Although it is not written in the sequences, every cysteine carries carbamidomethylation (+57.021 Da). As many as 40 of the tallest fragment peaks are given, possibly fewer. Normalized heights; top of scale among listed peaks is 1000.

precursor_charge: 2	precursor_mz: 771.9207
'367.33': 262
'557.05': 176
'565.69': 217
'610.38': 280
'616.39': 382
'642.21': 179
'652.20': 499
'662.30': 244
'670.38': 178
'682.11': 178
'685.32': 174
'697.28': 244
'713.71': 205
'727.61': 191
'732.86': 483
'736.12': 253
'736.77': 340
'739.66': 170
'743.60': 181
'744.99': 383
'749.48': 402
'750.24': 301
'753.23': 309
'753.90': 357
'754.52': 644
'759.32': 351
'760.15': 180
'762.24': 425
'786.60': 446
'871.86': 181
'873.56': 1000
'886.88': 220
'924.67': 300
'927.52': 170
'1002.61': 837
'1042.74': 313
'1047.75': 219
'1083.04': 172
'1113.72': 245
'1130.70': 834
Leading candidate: ELGIQESGLDQLIK
ID confidence: 90%
Chemical formula: C67H115N17O24
Theoretical neutral mass: 1541.8301 Da
Matched intensity: 33%
Cleavages seen: 5 of 13
From protein: Ribosome-binding ATPase YchF (ychF, P37518)
Protein positions: 261-274
Protein's organism: Bacillus subtilis
Cleavage: one end was not made by the enzyme
Peak assignments: y10-18^2 (557.05), y5 (616.39), b6 (670.38), y7 (786.60), y8 (873.56), b9 (927.52), y9 (1002.61), y10-17 (1113.72), y10 (1130.70)

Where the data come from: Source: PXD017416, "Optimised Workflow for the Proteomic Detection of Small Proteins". The biological material was derived from Bacillus subtilis subsp. subtilis str. 168. Experimental condition: strain: 168 trp+; material: cells (intracellular proteins); extract: Lys-C digest; method: LTQ Orbitrap Elite, CID. The method of fragmentation was CID. Fragment m/z values are accurate only to about 0.5.